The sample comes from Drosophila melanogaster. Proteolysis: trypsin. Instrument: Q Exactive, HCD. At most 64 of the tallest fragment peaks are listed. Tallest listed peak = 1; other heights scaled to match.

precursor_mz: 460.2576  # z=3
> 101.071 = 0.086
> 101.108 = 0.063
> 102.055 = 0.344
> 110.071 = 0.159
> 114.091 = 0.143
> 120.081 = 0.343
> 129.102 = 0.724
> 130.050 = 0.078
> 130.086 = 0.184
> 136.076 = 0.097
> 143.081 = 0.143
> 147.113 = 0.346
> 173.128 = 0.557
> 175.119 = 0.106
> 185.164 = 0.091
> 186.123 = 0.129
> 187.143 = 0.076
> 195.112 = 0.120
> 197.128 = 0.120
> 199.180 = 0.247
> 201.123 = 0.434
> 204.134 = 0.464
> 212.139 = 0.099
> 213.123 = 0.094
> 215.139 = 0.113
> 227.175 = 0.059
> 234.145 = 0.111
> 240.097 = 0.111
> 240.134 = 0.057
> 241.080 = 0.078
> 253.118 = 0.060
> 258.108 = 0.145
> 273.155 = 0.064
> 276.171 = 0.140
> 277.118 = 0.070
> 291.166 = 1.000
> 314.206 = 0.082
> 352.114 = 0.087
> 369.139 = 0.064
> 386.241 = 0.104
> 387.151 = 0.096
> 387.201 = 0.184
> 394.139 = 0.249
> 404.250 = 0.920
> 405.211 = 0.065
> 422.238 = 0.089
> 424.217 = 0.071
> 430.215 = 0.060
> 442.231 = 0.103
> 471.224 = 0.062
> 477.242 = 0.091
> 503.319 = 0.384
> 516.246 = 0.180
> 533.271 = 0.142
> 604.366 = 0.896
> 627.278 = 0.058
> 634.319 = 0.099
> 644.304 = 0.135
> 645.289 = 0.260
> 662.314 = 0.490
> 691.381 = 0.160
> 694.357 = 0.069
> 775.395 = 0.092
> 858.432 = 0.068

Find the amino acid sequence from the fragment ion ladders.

With a charge of 3+, the precursor at m/z 460.2576 amounts to 1377.751 Da as a neutral molecule.

The y ladder begins at 19.018 (water plus a proton) and is read from the C-terminus:
y1 147.113: +128.095 = K
y2 204.134: +57.021 = G
y3 291.166: +87.032 = S
y4 404.250: +113.084 = L/I
y5 503.319: +99.069 = V
y6 604.366: +101.047 = T
Difference between MH+ and the last y ion: 774.39 = residues not identified by this step

From a start of one proton (1.007), the b ions read from the N-terminal end:
b2 276.171: +275.164 = perhaps F + K (order unknown)
b3 405.211: +129.040 = E
b4 533.271: +128.060 = Q
b5 662.314: +129.043 = E
b6 775.395: +113.081 = L/I

What the steps support is {275.164}EQELTVLSGK; they leave the rest open. L is written for L/I.

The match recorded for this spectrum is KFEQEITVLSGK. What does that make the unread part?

275.164 = KF (calculated 275.163)
The whole peptide comes to 1377.750 Da, against 1377.751 measured.

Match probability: 0.99
Explained peaks:
mz,ion
101.071,immonium Q
101.108,a1
102.055,immonium E
120.081,immonium F
129.102,y1-H2O
130.086,y1-NH3
147.113,y1
173.128,internal TV-CO
186.123,y2-H2O
187.143,internal IT-CO
197.128,internal IT-H2O
201.123,internal TV
204.134,y2
215.139,internal IT
240.097,internal EQ-H2O
258.108,internal EQ
273.155,y3-H2O
276.171,b2
277.118,internal FE
291.166,y3
314.206,internal ITV
369.139,internal EQE-H2O
386.241,y4-H2O
387.151,internal EQE
387.201,b3-H2O
404.250,y4
405.211,b3
430.215,b7-NH3 2+
503.319,y5
516.246,b4-NH3
533.271,b4
604.366,y6
634.319,a5
644.304,b5-H2O
645.289,b5-NH3
662.314,b5
775.395,b6
858.432,b7-H2O